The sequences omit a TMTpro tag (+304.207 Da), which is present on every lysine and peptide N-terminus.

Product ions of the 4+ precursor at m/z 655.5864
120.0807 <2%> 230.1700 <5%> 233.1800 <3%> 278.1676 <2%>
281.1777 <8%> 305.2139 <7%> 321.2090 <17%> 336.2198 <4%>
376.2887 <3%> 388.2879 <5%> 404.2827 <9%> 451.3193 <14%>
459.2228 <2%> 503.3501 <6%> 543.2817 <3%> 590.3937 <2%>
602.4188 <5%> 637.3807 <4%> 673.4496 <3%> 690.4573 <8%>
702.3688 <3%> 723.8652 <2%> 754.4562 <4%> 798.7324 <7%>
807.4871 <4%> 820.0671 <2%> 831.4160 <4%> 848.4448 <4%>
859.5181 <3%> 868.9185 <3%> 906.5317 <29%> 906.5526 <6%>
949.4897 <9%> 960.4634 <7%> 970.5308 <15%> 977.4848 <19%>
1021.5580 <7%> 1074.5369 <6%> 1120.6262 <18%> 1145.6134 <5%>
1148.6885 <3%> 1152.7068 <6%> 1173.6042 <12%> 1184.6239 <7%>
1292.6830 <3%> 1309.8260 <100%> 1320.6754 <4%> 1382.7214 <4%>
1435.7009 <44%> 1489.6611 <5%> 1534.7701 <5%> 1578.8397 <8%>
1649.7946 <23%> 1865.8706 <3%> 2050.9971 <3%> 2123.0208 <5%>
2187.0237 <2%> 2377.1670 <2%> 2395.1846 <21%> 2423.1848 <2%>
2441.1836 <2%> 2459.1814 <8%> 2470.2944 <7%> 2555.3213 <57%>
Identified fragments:
Imm-F 120.0807
cleaved tag 305.2139
y1 451.3193
int(PVFD) 459.2228
y6(2+) 543.2817
y2-NH3 590.3937
y3-CH4SO 690.4573
b3-NH3 702.3688
y9(2+) 723.8652
y3 754.4562
b4-NH3 831.4160
b4 848.4448
b12(2+) 868.9185
y5-CH4SO 906.5317
a5 949.4897
b5-NH3 960.4634
y5 970.5308
b5 977.4848
y6-CH4SO 1021.5580
b6 1074.5369
y7-CH4SO 1120.6262
a7 1145.6134
b7 1173.6042
y7 1184.6239
a8 1292.6830
b8 1320.6754
y9-CH4SO 1382.7214
b9 1435.7009
b10 1534.7701
y11-CH4SO 1578.8397
b11 1649.7946
b13 1865.8706
Suggested sequence: EREEEPVFDVDSEM(ox)RK (0.99)
Modifications: oxidation on M14
Precursor error: +0.8 ppm
Share of listed intensity explained: 47%
Bond coverage: 11 of 15
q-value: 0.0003
Protein: Titin (Ttn, A2ASS6)

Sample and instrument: Origin (species): Mus musculus. The sample: strain: C57BL/6J; genotype: wild type; mixed in run: ages 6, 15, 24 and 30 months. The sample was digested using trypsin. The peptides were measured on Orbitrap Fusion Lumos.